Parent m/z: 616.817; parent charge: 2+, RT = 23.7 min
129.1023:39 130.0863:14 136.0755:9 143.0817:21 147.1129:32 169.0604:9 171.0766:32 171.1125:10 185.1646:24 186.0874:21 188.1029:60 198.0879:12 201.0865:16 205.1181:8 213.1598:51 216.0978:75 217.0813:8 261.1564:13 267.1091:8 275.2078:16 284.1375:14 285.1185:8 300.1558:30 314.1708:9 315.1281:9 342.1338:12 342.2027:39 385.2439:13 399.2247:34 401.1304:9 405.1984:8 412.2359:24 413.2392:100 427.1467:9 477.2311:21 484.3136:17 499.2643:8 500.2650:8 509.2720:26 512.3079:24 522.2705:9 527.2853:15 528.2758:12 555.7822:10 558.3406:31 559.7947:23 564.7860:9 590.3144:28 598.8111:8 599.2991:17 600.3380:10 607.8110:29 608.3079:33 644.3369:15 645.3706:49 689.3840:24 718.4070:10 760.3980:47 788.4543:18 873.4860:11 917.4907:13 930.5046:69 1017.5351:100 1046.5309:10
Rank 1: NTSGIDSPWKK, 0.99
Modified residues: none; Molecular formula: C54H85N15O18; Theoretical neutral mass: 1231.6197 Da; Explained intensity: 49%; Backbone bonds with an ion: 9 of 10; Measured neutral mass: 1231.619 Da; Order taken from the database: P8-W9
Fragment annotation: 1017.54 is y9, 216.10 is b2, 930.50 is y8, 188.10 is a2, 645.37 is y5, 760.40 is y6, 129.10 is y1-H2O, 608.31 is parent-NH3^2+, 147.11 is y1, 558.34 is y4, 607.81 is parent-H2O^2+, 509.27 is y9^2+, 412.24 is int. PWK, 559.79 is y10^2+, 275.21 is y2, 284.14 is int. PW, 130.09 is y1-NH3, 198.09 is b2-H2O, 873.49 is y7, 171.11 is int. GI, 285.12 is b3-H2O, 500.27 is y9-H2O^2+, 499.26 is int. SPWK

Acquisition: Sample details: run type: standard. Fragmented using HCD. The peptides are synthetic standards.